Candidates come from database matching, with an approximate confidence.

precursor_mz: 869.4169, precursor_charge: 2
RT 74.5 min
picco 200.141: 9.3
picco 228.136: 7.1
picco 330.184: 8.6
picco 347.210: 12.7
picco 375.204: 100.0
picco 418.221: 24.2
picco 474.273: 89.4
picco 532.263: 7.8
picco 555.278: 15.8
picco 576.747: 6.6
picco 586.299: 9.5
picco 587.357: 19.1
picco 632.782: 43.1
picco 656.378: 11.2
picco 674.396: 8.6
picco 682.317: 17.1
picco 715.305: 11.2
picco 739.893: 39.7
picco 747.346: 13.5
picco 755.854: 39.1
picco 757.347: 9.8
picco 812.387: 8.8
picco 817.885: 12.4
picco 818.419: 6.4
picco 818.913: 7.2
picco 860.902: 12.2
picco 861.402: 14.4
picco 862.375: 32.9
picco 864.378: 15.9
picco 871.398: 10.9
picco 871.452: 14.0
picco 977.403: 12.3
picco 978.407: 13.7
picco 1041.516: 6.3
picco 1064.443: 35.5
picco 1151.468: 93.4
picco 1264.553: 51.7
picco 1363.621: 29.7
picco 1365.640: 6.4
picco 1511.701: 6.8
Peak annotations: 418.221 = y3; 555.278 = y4; 715.305 = y5; 862.375 = y6; 977.403 = y7; 1064.443 = y8; 1151.468 = y9; 1264.553 = y10; 632.782 = y10^2+; 1363.621 = y11; 682.317 = y11^2+; 755.854 = y12^2+; 812.387 = y13^2+; 228.136 = b2; 375.204 = b3; 474.273 = b4; 587.357 = b5; 674.396 = b6; 747.346 = y12-NH3^2+; 656.378 = b6-H2O; 200.141 = a2; 347.210 = a3; 860.902 = prec-NH3^2+; 861.402 = prec-NH3^2+ isotope; 978.407 = y7 isotope
Proposed peptide: NLFVISSDFC[Carbamidomethyl]HWGR (confidence 99%)
Modifications: carbamidomethylation on C10; Molecular formula: C79H112N22O21S; Precursor error: +5.7 ppm; Backbone bonds with an ion: 11 of 13; Order taken from the database: W12-R14

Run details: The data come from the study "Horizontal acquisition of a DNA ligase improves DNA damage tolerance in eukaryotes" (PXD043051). The sample is from Adineta vaga. Digested with trypsin. Instrument of acquisition: timsTOF Pro.